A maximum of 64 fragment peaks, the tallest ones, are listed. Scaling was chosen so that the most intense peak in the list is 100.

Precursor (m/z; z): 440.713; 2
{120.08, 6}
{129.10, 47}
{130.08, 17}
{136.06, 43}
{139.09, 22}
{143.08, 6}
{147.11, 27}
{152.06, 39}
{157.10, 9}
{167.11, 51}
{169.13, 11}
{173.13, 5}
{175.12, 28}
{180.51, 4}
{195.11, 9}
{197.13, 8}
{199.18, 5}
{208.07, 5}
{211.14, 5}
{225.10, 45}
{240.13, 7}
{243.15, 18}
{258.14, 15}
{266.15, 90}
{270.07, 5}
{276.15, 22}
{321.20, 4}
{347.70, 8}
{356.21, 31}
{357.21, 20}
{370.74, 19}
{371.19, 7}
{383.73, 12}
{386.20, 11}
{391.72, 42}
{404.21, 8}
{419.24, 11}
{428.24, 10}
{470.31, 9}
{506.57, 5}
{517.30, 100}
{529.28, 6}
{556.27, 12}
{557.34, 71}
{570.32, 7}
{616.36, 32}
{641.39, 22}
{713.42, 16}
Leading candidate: S(ph)PVLQEK
Probability correct: 99%
Could also be: nothing close
Modifications: phosphorylation on S1
Chemical formula: C35H62N9O15P
Calculated mass: 879.4103 Da
Explained intensity: 43%
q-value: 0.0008
Organism: Homo sapiens
Precursor neutral mass: 879.411 Da
Order taken from the database: none
Fragment annotation: 129.10 [y1-H2O] | 130.08 [y1-NH3] | 147.11 [y1] | 266.15 [b3-H3PO4] | 276.15 [y2] | 357.21 [y6²⁺] | 371.19 [internal-LQE] | 386.20 [y3-H2O] | 391.72 [parent-H3PO4²⁺] | 404.21 [y3] | 517.30 [y4] | 616.36 [y5] | 713.42 [y6]

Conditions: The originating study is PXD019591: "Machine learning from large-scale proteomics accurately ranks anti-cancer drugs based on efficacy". Organism of origin: Homo sapiens. Sample details: material: cancer cell line. The digest was prepared with trypsin. Instrument for these spectra: Q Exactive Plus.